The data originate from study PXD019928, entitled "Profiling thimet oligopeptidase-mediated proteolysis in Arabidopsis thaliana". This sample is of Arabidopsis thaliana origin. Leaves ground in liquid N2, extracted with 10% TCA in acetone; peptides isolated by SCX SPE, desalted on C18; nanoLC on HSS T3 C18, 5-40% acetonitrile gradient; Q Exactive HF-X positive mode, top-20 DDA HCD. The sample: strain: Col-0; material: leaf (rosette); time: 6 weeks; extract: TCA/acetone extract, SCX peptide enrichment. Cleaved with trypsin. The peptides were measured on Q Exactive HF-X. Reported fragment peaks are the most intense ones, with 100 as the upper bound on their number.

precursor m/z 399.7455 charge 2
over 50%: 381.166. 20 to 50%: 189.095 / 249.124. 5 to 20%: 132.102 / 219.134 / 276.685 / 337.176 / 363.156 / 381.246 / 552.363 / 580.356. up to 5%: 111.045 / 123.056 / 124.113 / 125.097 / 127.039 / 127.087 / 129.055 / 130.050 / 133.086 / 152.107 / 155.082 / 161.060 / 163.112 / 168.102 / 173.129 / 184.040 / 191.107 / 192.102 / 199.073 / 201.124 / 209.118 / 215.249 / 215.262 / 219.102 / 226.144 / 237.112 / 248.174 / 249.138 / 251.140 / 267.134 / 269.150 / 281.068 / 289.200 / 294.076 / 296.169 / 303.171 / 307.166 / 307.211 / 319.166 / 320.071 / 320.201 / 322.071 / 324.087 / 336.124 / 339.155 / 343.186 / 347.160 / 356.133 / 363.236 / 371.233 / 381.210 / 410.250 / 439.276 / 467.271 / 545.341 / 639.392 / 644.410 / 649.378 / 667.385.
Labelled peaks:
* 132.102 = y1
* 219.134 = y2
* 545.341 = y5
* 644.410 = y6
* 371.233 = y7^2+
* 155.082 = b2
* 410.250 = b4
* 467.271 = b5
* 580.356 = b6
* 667.385 = b7
* 201.124 = y2-18
* 649.378 = b7-18
* 127.087 = a2
* 439.276 = a5
* 552.363 = a6
* 639.392 = a7
ID: GPVRGISL (confidence 90%)
PTMs: none | Molecular formula: C35H63N11O10 | Precursor error: +0.6 ppm | Intensity explained: 18% | Neutral mass: 797.476 Da | Order taken from the database: none